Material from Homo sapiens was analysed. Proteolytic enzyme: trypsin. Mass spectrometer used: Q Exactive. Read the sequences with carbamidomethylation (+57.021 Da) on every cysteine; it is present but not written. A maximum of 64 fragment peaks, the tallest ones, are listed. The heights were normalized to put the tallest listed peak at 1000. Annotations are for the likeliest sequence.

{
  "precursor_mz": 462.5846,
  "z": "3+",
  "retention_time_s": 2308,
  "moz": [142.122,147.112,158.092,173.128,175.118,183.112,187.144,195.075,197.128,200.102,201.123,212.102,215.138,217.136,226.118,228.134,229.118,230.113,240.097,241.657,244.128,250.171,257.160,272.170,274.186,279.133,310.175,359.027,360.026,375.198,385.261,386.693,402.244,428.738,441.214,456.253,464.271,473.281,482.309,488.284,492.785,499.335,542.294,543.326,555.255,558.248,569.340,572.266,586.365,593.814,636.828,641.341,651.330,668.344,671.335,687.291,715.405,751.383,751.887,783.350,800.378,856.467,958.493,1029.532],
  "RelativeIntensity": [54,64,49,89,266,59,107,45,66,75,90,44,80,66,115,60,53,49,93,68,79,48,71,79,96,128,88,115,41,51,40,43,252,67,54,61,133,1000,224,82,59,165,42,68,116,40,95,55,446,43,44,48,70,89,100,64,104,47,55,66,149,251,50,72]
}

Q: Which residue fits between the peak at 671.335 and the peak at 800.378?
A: Spacing 129.043 -> glutamate (E), residue mass 129.043.

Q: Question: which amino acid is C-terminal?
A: That is arginine (R).

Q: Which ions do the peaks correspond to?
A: 175.118 y1; 274.186 y2; 402.244 y3; 473.281 y4; 586.365 y5; 715.405 y6; 958.493 y8; 1029.532 y9; 636.828 y11^2; 229.118 b2; 542.294 b5; 671.335 b6; 800.378 b7; 158.092 y1-17; 257.160 y2-17; 456.253 y4-17; 569.340 y5-17; 783.350 b7-17; 201.123 a2; 200.102 internal AQ; 228.134 internal QV; 244.128 internal DK

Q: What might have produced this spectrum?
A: LDKANEEIAQVR
ID confidence: 0.99

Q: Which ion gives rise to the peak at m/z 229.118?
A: The ion observed at m/z 229.118 is b2. It represents the first 2 residues (LD), charge 1+.

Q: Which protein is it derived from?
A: Transforming acidic coiled-coil-containing protein 1 (TACC1, O75410), residues 741 to 752.

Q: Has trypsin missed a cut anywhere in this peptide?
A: 1, located after K3.

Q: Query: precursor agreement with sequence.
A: Expected m/z 462.5843; deviation +0.7 ppm.